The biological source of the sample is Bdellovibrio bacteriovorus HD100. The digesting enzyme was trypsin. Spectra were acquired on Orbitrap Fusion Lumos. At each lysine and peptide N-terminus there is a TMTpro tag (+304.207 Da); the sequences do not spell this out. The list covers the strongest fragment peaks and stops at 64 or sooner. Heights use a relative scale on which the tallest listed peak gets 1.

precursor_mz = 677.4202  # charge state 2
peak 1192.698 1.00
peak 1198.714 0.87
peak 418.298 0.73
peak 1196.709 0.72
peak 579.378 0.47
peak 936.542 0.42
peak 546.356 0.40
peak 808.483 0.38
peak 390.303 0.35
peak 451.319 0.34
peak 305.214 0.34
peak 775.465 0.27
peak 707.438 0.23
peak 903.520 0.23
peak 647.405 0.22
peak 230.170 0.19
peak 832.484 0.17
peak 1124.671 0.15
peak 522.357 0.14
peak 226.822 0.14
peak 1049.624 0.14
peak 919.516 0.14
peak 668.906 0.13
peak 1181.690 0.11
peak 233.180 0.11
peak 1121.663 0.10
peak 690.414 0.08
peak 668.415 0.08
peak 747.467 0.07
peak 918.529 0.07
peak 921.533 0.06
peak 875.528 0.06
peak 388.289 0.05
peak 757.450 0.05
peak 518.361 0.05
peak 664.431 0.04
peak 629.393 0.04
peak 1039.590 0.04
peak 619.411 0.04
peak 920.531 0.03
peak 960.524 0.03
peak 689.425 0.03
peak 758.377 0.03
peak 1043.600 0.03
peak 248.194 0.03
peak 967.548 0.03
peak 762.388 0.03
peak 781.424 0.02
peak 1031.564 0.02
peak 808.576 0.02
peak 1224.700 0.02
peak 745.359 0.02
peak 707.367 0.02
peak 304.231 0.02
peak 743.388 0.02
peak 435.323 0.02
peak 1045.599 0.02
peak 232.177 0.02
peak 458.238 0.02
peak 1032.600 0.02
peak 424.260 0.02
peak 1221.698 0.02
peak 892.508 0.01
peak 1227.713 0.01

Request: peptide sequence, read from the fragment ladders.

The neutral mass of the precursor (m/z 677.4202, 2+) is 1352.826 Da.

With water plus a proton (19.018) as the starting point, the y ladder from the C-terminus reads:
y1 451.319: +432.301 = K(+304.21)
y2 522.357: +71.038 = A
y3 579.378: +57.021 = G
y4 707.438: +128.060 = Q
y5 808.483: +101.045 = T
y6 936.542: +128.059 = Q
The last y ion falls 417.29 short of MH+, which corresponds to L/I with the terminal +304.21

For the b series, read from the N-terminus and start from a proton (1.007):
b1 418.298: +417.291 = L/I with the terminal +304.21
b2 546.356: +128.058 = Q
b3 647.405: +101.049 = T
b4 775.465: +128.060 = Q
b5 832.484: +57.019 = G
b6 903.520: +71.036 = A
The whole peptide (MH+ - H2O) lies 432.30 above the last b ion, matching K(+304.21)

For the matched peptide, IQTQGAK, the calculated mass is 1352.827 Da. Note that the steps do not separate L from I.

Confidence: near certain, 99%
Labelled peaks: whole tag at 305.214, a1 at 390.303, b1 at 418.298, y1 at 451.319, a2 at 518.361, y2 at 522.357, b2 at 546.356, y3 at 579.378, a3 at 619.411, b3-H2O at 629.393, b3 at 647.405, precursor-H2O^2 at 668.415, precursor-NH3^2 at 668.906, y4-H2O at 689.425, y4-NH3 at 690.414, y4 at 707.438, a4 at 747.467, b4-H2O at 757.450, b4 at 775.465, y5 at 808.483, b5 at 832.484, a6 at 875.528, b6 at 903.520, y6-H2O at 918.529, y6-NH3 at 919.516, y6 at 936.542